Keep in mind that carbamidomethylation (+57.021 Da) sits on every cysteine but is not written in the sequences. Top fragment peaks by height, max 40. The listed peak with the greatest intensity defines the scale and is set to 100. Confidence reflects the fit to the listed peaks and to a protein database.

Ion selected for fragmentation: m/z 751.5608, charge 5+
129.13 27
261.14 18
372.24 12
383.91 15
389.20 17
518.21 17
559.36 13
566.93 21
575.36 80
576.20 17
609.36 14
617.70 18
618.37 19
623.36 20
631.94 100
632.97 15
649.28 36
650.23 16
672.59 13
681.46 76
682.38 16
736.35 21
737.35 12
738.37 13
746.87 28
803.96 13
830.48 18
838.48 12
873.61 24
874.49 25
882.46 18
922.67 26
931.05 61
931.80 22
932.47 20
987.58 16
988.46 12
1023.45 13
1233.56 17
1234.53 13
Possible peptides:
#1 KEPSHNNNNNIVMNSSINSGMTHPISSLSPYQNK, confident
Modified residues: none
Chemical formula: C156H249N49O55S2
Calculated monoisotopic mass: 3752.7635 Da
Mass error: +1.1 ppm
Share of listed intensity explained: 63%
Bonds covered: 14 of 33
Source protein: Replication protein A 70 kDa DNA-binding subunit (RPA1, Q24492)
Position in protein: 145-178
Species: Drosophila melanogaster
Measured neutral mass: 3752.768 Da
Residues the ladder does not order: K1-N9, I11-V12, N18-S19, G20-H23, P24-I25, S26-L28, P30-Y31, N33-K34
Peaks accounted for:
129.13 27 y1-H2O
261.14 18 y2
372.24 12 y3-NH3
383.91 15 n/a
389.20 17 y3
518.21 17 b9++
559.36 13 n/a
566.93 21 n/a
575.36 80 b10++
576.20 17 n/a
609.36 14 n/a
617.70 18 n/a
618.37 19 n/a
623.36 20 n/a
631.94 100 b11++ or b17+++
632.97 15 n/a
649.28 36 y5
650.23 16 y5 isotope
672.59 13 n/a
681.46 76 b12++
682.38 16 n/a
736.35 21 y6
737.35 12 y6 isotope
738.37 13 n/a
746.87 28 b13++
803.96 13 b14++
830.48 18 y15++
838.48 12 n/a
873.61 24 n/a
874.49 25 n/a
882.46 18 n/a
922.67 26 n/a
931.05 61 y17++
931.80 22 n/a
932.47 20 n/a
987.58 16 y18++
988.46 12 n/a
1023.45 13 y9
1233.56 17 y11
1234.53 13 y11 isotope

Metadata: Species in the dataset: Drosophila melanogaster and Homo sapiens. The sample was digested using trypsin. The measurements were made on Orbitrap Fusion. Expect fragment mass errors of up to 0.5 m/z.